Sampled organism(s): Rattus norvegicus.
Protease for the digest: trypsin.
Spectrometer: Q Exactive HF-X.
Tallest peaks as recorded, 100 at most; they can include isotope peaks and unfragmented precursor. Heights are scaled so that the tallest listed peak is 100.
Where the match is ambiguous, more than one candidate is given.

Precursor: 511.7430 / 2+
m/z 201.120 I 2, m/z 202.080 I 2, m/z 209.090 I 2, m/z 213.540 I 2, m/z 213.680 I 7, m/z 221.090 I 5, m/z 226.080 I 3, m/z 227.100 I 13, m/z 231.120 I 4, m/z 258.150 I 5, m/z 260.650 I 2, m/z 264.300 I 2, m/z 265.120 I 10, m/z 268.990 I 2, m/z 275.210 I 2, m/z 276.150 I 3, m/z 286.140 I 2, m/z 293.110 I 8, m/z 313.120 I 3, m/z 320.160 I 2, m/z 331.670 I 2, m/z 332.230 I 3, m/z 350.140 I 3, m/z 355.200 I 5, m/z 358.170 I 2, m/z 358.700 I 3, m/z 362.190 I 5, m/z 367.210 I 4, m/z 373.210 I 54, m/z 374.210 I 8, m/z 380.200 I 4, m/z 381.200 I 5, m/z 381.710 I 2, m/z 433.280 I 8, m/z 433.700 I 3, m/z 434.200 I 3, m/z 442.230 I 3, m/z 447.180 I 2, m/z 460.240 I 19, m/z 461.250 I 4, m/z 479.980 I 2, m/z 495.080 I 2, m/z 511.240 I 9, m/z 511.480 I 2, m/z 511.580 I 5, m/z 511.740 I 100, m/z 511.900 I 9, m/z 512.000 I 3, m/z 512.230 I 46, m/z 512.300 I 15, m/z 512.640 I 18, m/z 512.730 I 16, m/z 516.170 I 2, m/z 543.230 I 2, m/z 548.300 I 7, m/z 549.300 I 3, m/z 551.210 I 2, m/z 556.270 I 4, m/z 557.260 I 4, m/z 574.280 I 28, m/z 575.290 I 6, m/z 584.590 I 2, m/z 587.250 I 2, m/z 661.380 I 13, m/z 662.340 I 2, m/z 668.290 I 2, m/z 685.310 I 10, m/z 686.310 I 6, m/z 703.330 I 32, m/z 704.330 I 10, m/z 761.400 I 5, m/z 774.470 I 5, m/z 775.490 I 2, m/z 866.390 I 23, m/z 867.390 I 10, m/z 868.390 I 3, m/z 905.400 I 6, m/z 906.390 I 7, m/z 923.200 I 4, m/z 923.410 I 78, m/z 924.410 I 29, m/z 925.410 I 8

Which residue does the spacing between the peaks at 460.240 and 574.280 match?
Subtraction gives 114.040, which matches the residue mass of asparagine (N) (114.043).

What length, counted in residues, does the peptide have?
Its length is 9 residues.

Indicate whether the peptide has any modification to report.
No, there is none to report.

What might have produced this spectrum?
1. VGYENSPEK (almost certain, 99%)

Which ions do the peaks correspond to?
y2: 276.150
y3: 373.210
y4: 460.240
y5: 574.280
y6: 703.330
y7: 866.390
y7 2+: 433.700
y8: 923.410
b3: 320.160
y2-H2O: 258.150
y3-H2O: 355.200
y4-H2O: 442.230
y5-H2O: 556.270
y5-NH3: 557.260
y6-H2O: 685.310
y8-H2O: 905.400
y8-NH3: 906.390
p 2+: 511.740
int(NS): 202.080
int(GY): 221.090
y3 isotope: 374.210
y7 2+ isotope: 434.200
y6-H2O isotope: 686.310
y6 isotope: 704.330
y7 isotope: 867.390
y7 2nd isotope: 868.390
y8 isotope: 924.410
y8 2nd isotope: 925.410

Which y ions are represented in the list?
y2, y3, y4, y5, y6, y7 and y8.

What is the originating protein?
medium-chain acyl-CoA ligase (Acsm1, A0A0G2K125), residues 510 to 518.